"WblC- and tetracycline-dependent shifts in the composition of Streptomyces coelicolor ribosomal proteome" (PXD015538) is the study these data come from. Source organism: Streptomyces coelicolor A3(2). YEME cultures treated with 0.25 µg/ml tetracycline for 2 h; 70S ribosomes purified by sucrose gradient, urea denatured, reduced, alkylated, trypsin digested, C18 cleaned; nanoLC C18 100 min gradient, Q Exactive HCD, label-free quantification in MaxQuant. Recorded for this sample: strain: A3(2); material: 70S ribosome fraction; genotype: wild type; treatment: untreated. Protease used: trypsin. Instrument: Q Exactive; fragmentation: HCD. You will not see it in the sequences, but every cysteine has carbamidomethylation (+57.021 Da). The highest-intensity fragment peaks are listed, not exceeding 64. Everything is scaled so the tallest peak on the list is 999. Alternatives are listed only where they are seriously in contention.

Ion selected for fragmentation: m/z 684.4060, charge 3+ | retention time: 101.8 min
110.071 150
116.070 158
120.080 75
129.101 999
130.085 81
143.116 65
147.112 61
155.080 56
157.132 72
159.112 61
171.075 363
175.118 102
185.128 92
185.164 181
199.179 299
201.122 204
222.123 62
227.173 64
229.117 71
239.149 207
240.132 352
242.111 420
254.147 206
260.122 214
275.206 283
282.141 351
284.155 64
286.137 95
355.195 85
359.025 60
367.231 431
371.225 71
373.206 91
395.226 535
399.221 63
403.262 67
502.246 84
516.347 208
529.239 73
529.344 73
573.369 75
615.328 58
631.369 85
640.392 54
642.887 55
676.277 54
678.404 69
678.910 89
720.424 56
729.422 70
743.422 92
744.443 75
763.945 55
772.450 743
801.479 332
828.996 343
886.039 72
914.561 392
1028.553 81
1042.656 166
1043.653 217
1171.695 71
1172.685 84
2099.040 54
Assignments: 147.112 [y1 +K], 275.206 [y2 +K], 403.262 [y3 +Q], 516.347 [y4 +I], 631.369 [y5 +D], 801.479 [y7 +GL], 914.561 [y8 +I], 1042.656 [y9 +K], 1171.695 [y10 +E], 642.887 [y11^2 +L], 678.404 [y12^2 +A], 772.450 [y14^2 +ST], 828.996 [y15^2 +I], 282.141 [b3 +[Gln->pyro-Glu]-QAV], 395.226 [b4 +L], 129.101 [y1-H2O], 130.085 [y1-NH3], 720.424 [y13-NH3^2], 763.945 [y14-NH3^2], 155.080 [a2], 254.147 [a3], 367.231 [a4], 242.111 [internal STA-H2O], 260.122 [internal STA], 286.137 [internal GLD], 371.225 [internal LEK], 373.206 [internal ISTA], 399.221 [internal IGLD], 678.910 [y12^2+i], 1043.653 [y9+i]
Candidate sequences:
1) [Gln->pyro-Glu]-QAVLISTALEKIGLDIQKK - confident, 99%
Mods: cyclisation to pyroglutamate on the N-terminus
Molecular formula: C93H163N23O28
Calculated monoisotopic mass: 2050.2038 Da
Matched intensity: 65%
Cleavages seen: 14 of 18
From protein: BldKB, putative ABC transport system lipoprotein (bldKB, Q93IU2)
Location: 451-469
Taxon: Streptomyces coelicolor
Precursor neutral mass: 2050.196 Da
Residues the ladder does not order: Q1-V3, S6-T7, G13-L14